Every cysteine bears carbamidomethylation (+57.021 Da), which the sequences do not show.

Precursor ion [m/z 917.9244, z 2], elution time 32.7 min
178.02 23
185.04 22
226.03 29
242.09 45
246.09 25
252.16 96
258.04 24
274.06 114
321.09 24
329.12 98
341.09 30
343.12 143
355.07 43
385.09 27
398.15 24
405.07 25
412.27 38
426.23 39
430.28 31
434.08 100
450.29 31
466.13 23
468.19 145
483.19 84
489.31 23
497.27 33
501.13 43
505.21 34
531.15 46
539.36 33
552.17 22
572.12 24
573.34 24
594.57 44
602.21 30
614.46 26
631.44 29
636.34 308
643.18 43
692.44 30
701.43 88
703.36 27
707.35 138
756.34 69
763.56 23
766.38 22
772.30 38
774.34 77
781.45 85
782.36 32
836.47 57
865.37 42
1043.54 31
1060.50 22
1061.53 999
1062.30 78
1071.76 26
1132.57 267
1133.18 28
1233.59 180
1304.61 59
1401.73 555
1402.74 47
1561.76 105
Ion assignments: 185.04 [y1]; 242.09 [y2]; 246.09 [a2]; 274.06 [b2]; 434.08 [b3]; 450.29 [y4-H2O]; 468.19 [y4]; 483.19 [y9++]; 531.15 [b4]; 539.36 [y5]; 602.21 [b5]; 636.34 [y6]; 701.43 [y14++]; 703.36 [b6]; 707.35 [y7]; 756.34 [b7-H2O]; 774.34 [b7]; 781.45 [y15++]; 836.47 [y8]; 1043.54 [y10-H2O]; 1061.53 [y10]; 1132.57 [y11]; 1233.59 [y12]; 1304.61 [y13]; 1401.73 [y14]; 1402.74 [y14 isotope]; 1561.76 [y15]
Rank 1: LCCPATAPQEAPAPEGR[Label:13C(6)15N(4)]
Confidence: 0.99
Alternatives: none in contention
Error: -1.9 ppm
Matched intensity: 73%
Bonds covered: 14 of 16
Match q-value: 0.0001
From protein: Zinc finger protein 428 (ZNF428, Q96B54)
Organism: Homo sapiens
Order not fixed by the main ion series: L1-C2, P14-E15

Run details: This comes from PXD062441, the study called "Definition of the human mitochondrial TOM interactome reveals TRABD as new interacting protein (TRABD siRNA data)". This sample is of Homo sapiens origin. Experimental condition: strain: HEK293 Flp-In T-REx; material: whole cell lysate; medium: SILAC DMEM high glucose with 10% dialyzed FBS; time: 72 h after siRNA transfection; silac mix: TRABD siRNA versus non-targeting siRNA. Protein cleavage by trypsin. Tandem mass spectra were obtained on Orbitrap Ascend by means of HCD fragmentation. Expect fragment mass errors of up to 0.5 m/z.